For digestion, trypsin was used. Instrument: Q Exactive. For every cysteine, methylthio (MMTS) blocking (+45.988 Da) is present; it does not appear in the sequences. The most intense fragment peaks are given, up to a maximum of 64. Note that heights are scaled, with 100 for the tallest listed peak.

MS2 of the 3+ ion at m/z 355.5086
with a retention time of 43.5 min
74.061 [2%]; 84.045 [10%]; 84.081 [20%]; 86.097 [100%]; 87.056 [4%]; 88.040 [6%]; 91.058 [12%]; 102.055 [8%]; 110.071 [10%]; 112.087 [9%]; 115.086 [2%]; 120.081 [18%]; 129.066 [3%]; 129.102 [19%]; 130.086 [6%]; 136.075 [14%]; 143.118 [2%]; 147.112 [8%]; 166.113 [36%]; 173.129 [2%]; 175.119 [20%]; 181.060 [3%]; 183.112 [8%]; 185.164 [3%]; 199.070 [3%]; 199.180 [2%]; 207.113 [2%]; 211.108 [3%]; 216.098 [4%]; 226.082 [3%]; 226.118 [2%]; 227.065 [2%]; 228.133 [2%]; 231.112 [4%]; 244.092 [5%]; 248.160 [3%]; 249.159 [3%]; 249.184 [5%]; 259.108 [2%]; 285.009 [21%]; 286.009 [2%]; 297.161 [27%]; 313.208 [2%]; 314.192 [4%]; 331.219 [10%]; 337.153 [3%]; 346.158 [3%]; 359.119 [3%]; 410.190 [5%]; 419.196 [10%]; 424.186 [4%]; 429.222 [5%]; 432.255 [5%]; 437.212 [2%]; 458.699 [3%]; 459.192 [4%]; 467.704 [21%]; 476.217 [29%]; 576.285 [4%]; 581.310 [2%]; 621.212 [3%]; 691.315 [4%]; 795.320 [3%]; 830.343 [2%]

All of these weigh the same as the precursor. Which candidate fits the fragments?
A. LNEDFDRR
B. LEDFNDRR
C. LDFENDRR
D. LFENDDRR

Option A. Number of matched b and y ions: 7 for A, 4 for B, 4 for C and 4 for D.

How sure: 99%
Annotation: 84.045 -> immonium E-H2O, 86.097 -> immonium L/I, 87.056 -> immonium N, 88.040 -> immonium D, 102.055 -> immonium E, 112.087 -> immonium R-NH3, 120.081 -> immonium F, 166.113 -> y2^2, 175.119 -> y1, 211.108 -> b2-NH3, 216.098 -> int. NE-CO, 226.082 -> int. NE-H2O, 228.133 -> b2, 244.092 -> int. NE, 297.161 -> y4^2, 313.208 -> y2-H2O, 314.192 -> y2-NH3, 331.219 -> y2, 346.158 -> y5-NH3^2, 359.119 -> int. NED, 410.190 -> y6-H2O^2, 419.196 -> y6^2, 429.222 -> y3-NH3, 467.704 -> y7-NH3^2, 476.217 -> y7^2, 576.285 -> y4-NH3, 691.315 -> y5-NH3